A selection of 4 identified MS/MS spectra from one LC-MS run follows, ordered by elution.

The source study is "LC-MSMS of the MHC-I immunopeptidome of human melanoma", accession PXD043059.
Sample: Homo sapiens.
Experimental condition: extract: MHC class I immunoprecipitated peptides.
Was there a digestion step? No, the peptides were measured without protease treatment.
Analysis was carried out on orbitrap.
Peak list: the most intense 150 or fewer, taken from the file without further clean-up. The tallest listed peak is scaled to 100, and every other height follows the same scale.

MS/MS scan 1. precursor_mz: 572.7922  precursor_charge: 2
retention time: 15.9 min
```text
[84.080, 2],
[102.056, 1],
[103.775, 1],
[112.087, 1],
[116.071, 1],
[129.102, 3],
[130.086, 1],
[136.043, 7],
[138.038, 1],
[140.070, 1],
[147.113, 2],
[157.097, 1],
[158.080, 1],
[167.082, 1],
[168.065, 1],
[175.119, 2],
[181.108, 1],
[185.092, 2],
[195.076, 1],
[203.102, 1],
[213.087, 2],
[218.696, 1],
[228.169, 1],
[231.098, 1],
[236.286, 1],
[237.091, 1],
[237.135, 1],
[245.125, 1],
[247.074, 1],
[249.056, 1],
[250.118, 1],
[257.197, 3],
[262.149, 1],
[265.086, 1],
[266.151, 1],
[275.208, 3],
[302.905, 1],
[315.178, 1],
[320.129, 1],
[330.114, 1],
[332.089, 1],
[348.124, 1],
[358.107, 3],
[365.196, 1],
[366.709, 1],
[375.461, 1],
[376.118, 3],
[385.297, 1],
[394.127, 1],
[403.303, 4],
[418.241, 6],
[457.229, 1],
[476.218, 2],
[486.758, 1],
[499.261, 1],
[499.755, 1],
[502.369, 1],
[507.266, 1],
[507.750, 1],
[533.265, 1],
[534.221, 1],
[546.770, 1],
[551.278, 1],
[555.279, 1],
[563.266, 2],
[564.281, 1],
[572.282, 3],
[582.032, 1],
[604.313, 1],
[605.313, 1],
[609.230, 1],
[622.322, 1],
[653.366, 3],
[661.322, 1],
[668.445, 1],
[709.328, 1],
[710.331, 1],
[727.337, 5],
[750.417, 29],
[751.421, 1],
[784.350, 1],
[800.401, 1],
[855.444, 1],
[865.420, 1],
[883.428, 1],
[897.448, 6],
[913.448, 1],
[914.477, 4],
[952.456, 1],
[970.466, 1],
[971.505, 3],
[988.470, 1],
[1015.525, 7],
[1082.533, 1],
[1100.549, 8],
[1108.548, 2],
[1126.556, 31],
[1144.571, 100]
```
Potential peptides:
  ETPRQDGVSR	highly likely
Modified residues: none
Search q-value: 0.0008
Protein's organism: Homo sapiens
Interpreted peaks:
precursor: 1144.571
y9: 1015.525
y8-17: 897.448
y4: 418.241
b6: 727.337
y8: 914.477
b2-18: 213.087
y1: 175.119
a2: 203.102
y2-17: 245.125
b9: 970.466
precursor-17^2: 564.281
y5: 533.265
immonium R-17: 112.087
y6: 661.322
b2: 231.098
b6-18: 709.328
y7-17: 800.401
b8: 883.428
b7: 784.350
b9-18: 952.456
a1: 102.056
y9-17^2: 499.755
b8-18: 865.420
b6-18 isotope: 710.331
y9-18^2: 499.261
y2: 262.149

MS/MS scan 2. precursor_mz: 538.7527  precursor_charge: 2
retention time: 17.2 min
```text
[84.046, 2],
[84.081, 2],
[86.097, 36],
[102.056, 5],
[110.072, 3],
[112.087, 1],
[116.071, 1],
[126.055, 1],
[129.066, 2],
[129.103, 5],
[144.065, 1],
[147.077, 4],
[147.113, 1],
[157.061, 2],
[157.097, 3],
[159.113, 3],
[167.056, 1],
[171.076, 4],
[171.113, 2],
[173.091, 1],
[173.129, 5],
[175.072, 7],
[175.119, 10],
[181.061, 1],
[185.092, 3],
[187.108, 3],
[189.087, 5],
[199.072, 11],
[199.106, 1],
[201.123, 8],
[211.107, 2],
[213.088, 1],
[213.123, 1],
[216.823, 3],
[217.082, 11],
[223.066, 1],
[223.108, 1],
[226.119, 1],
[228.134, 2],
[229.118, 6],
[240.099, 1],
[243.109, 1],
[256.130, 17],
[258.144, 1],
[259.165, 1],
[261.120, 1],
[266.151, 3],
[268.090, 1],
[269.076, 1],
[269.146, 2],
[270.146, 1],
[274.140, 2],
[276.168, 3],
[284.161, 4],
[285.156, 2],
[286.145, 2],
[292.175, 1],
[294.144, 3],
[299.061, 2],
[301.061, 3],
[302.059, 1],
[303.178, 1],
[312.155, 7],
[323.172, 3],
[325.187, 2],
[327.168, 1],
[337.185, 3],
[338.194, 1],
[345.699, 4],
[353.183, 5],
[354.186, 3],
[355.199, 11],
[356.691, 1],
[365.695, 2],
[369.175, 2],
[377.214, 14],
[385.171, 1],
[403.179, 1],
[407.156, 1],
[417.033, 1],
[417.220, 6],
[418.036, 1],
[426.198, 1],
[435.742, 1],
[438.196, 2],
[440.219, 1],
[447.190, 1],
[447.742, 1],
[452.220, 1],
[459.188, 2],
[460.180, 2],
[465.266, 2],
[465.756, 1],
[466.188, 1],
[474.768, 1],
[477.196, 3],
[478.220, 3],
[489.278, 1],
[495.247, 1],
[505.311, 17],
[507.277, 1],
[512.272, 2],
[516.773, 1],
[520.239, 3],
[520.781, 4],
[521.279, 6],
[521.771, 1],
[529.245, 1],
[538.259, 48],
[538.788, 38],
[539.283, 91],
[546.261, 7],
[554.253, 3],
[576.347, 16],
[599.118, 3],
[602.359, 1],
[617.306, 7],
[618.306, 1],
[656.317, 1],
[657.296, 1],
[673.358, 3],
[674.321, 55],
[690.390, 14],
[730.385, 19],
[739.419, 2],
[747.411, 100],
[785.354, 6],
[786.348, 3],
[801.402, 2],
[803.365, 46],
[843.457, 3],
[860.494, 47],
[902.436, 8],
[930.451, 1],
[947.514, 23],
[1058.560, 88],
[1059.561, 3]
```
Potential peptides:
  SSVEGAENQR	almost certain
Modified residues: none
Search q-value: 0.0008
Protein's organism: Homo sapiens
Interpreted peaks:
y6: 674.321
y7: 803.365
b3-18: 256.130
y1: 175.119
y8: 902.436
y4: 546.261
b2: 175.072
y5: 617.306
y3: 417.220
y7-18: 785.354
immonium E: 102.056
a2: 147.077
y7-17: 786.348
b3: 274.140
immonium E-18: 84.046
b2-18: 157.061
y6-18: 656.317
y2: 303.178
y6-17: 657.296
b4-18: 385.171
immonium R-17: 112.087
b4: 403.179
y5 isotope: 618.306
y4-17: 529.245
Likely also present: ESIGNAKTTR, charge 2, m/z 538.79; its peaks: b2 217.082, y2 276.168, y3 377.214, y4 505.311, y5 576.347, y6 690.390, y7 747.411, y8 860.494

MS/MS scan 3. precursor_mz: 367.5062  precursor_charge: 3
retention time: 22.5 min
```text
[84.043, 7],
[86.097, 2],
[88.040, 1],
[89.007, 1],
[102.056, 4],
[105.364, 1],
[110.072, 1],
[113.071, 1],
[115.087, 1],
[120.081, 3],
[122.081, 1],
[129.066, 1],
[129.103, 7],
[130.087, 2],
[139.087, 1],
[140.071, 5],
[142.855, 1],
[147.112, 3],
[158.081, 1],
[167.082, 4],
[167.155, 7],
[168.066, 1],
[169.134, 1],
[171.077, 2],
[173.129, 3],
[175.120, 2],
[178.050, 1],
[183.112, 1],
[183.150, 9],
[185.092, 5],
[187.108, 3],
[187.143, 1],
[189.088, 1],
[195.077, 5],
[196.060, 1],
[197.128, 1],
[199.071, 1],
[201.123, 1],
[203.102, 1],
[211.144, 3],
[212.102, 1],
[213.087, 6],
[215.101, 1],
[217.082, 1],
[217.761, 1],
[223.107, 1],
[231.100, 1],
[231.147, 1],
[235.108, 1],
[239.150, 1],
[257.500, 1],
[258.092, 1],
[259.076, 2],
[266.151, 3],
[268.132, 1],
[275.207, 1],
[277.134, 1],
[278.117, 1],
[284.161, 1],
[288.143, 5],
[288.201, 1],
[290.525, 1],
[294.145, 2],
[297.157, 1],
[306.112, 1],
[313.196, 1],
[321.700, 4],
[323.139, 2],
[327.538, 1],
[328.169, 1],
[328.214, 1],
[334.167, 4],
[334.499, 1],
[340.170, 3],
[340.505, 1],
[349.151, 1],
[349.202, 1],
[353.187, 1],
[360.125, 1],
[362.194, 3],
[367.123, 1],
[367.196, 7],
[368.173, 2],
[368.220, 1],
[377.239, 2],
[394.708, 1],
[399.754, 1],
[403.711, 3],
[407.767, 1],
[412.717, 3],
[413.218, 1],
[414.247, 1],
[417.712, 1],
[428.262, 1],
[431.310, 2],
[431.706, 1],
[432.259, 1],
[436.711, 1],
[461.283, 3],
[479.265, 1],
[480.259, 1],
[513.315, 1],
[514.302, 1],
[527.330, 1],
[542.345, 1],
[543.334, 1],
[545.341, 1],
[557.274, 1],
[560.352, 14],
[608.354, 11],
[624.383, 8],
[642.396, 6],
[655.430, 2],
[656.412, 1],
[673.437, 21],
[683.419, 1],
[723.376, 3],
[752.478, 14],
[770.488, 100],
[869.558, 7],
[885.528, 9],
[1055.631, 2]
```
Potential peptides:
  EM(ox)TDFTRGK	highly likely
Modified residues: oxidation on M2
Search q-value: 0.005
Interpreted peaks:
y5: 608.354
y1-18: 129.103
b2-64: 213.087
a1: 102.056
immonium F: 120.081
y1: 147.112
y2-17: 187.108
y7^2: 412.717
y6: 723.376
y6^2: 362.194
y4: 461.283
y7-18^2: 403.711
y1-17: 130.087
b2-18: 259.076
immonium D: 88.040
y4^2: 231.147
y6-18^2: 353.187
y7^2 isotope: 413.218
b3-18: 360.125

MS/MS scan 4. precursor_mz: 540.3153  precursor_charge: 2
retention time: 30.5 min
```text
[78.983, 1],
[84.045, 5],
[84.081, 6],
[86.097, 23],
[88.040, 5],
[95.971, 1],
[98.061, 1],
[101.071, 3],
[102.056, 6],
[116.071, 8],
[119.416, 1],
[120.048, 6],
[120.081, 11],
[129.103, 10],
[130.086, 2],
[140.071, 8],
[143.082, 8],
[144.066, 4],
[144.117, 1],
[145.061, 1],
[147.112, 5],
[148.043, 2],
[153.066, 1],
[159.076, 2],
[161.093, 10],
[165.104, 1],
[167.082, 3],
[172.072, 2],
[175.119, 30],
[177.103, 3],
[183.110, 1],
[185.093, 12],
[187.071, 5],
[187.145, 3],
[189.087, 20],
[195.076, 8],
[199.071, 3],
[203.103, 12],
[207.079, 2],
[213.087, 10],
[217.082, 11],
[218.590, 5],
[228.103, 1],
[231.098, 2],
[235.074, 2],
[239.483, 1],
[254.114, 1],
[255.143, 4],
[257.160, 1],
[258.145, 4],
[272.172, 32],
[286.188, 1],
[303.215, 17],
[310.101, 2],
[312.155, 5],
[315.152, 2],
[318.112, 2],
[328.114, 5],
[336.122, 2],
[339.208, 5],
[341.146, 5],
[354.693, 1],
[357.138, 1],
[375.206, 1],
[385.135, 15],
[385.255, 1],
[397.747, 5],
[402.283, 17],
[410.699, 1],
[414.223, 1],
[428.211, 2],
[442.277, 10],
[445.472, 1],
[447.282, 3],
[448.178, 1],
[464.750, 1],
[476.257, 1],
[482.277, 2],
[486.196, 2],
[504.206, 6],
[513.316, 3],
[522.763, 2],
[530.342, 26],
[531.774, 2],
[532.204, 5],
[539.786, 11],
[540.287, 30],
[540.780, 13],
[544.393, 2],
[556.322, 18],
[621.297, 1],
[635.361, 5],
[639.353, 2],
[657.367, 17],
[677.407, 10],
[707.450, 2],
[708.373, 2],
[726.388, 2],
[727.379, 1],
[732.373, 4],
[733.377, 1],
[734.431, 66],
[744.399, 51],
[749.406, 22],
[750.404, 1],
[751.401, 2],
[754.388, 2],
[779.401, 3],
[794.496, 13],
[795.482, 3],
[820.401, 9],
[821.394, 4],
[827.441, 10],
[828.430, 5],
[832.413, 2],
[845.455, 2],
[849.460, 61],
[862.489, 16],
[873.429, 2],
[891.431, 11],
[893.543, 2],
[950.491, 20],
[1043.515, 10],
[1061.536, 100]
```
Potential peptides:
  DAVSYIKKR	highly likely
Modified residues: none
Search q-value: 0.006
Protein's organism: Homo sapiens
Interpreted peaks:
y1: 175.119
immonium L/I: 86.097
y2: 303.215
y6: 794.496
immonium K-17: 84.081
a1: 88.040
b2: 187.071
y6^2: 397.747
a3: 258.145
y7^2: 447.282
y7: 893.543
y4: 544.393
y5: 707.450
a2: 159.076
y2-17: 286.188
Likely also present: ETDGFQVKR, charge 2, m/z 540.28; its peaks: b2 231.098, y3 402.283, y4 530.342, y5 677.407, y6 734.431, y7 849.460